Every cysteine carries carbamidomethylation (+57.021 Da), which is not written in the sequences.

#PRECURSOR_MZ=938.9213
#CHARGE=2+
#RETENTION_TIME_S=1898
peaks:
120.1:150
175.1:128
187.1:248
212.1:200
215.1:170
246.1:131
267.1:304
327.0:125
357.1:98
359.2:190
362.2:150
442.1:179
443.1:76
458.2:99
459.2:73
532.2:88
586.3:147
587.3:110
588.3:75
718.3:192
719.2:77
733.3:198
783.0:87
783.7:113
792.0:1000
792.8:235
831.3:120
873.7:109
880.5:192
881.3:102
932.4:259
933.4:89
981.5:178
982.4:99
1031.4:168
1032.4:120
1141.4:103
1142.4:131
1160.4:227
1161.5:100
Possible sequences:
1. MYPNDDCTFFQVLAR (very strong)
PTMs: only the fixed ones | Calculated monoisotopic mass: 1875.8284 Da | Mass error: -0.2 ppm | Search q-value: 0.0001 | Observed mass: 1875.828 Da
Marked peaks: 120.1 (imm. F), 175.1 (y1+), 246.1 (y2+), 267.1 (a2+), 359.2 (y3+), 458.2 (y4+), 586.3 (y5+), 718.3 (b6-H2O+), 733.3 (y6+), 792.0 (y13++), 880.5 (y7+), 881.3 (y7+ isotope), 981.5 (y8+), 982.4 (y8+ isotope), 1141.4 (y9+)

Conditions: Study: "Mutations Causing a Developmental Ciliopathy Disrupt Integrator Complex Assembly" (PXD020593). Species in the dataset: Drosophila melanogaster and Homo sapiens. Recorded for this sample: strain: S2. Proteins were proteolysed with trypsin. Tandem mass spectra were obtained on Orbitrap Fusion. Expect fragment mass errors of up to 0.5 m/z.